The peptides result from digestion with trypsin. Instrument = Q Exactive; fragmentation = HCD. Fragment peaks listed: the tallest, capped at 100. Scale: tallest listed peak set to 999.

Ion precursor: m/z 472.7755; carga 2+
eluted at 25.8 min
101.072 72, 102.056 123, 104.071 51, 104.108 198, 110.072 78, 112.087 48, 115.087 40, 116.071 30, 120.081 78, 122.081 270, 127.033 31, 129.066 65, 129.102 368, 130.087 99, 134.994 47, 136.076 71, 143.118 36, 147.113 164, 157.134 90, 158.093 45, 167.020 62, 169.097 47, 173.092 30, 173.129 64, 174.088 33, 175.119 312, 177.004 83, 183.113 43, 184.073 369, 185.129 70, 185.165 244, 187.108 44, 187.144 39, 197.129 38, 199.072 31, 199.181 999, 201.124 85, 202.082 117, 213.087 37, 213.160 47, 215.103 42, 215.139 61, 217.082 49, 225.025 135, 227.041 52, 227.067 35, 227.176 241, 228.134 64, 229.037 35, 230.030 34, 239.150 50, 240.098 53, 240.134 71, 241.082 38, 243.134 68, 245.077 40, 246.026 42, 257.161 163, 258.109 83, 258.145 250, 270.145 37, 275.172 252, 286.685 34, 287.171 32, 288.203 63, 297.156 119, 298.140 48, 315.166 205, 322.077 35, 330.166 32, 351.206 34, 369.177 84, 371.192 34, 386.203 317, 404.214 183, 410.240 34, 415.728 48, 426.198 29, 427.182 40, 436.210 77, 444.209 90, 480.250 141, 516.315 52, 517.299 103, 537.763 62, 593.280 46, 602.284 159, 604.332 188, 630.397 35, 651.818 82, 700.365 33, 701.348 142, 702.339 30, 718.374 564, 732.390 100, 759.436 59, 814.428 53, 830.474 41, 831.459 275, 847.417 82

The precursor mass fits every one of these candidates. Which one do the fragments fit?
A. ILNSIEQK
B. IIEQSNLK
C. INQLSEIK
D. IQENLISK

ILNSIEQK (A).

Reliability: almost certain
Labelled peaks:
147.113: y1
275.172: y2
404.214: y3
517.299: y4
604.332: y5
718.374: y6
831.459: y7
227.176: b2
129.102: y1-H2O
130.087: y1-NH3
257.161: y2-H2O
258.145: y2-NH3
386.203: y3-H2O
700.365: y6-H2O
701.348: y6-NH3
814.428: y7-NH3
410.240: b4-H2O
199.181: a2
297.156: internal-LNS-H2O
315.166: internal-LNS
330.166: internal-SIE
371.192: internal-IEQ
444.209: internal-NSIE
101.072: imm. Q
102.056: imm. E